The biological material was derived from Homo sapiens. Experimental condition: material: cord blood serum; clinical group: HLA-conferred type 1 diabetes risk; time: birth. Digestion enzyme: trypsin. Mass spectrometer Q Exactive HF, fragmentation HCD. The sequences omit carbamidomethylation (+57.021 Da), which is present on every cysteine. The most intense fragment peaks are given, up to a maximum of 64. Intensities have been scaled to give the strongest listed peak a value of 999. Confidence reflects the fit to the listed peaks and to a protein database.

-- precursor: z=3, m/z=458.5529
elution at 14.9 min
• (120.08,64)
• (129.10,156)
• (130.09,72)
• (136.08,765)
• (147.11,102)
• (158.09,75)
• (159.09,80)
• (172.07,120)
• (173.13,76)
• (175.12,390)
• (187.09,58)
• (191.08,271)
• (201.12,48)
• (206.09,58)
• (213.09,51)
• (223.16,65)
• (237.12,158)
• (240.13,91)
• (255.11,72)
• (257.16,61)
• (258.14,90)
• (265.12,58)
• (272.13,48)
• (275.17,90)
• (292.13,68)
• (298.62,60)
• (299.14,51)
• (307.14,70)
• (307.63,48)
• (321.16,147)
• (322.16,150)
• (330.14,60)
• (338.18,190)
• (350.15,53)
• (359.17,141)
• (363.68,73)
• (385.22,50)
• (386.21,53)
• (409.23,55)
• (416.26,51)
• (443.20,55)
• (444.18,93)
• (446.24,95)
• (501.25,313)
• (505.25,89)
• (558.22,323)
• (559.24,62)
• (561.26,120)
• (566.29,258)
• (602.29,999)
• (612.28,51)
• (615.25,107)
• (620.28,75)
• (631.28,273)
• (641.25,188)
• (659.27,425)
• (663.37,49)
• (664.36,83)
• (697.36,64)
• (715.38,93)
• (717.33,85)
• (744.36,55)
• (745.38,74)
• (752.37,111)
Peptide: DRDGNTLTYYR, very strong, 99%
PTMs: none | Elemental formula: C58H88N18O21 | Theoretical neutral mass: 1372.6371 Da | Precursor mass error: -0.2 ppm | Intensity explained: 57% | Backbone bonds with an ion: 8 of 10 | From protein: Complement component C9 (C9, P02748) | Position in protein: 184-194 | Organism: Homo sapiens | Observed mass: 1372.637 Da | Stretches of unproven order: D1-R2, D3-G4
Peak identities: 175.12 [y1] | 338.18 [y2] | 501.25 [y3] | 602.29 [y4] | 715.38 [y5] | 272.13 [b2] | 444.18 [b4] | 558.22 [b5] | 659.27 [b6] | 330.14 [b6²⁺] | 158.09 [y1-NH3] | 321.16 [y2-NH3] | 697.36 [y5-H2O] | 255.11 [b2-NH3] | 359.17 [a3] | 631.28 [a6] | 172.07 [internal-GN] | 237.12 [internal-TY-CO] | 265.12 [internal-TY] | 386.21 [internal-GNTL] | 443.20 [internal-RDGN] | 136.08 [Imm-Y]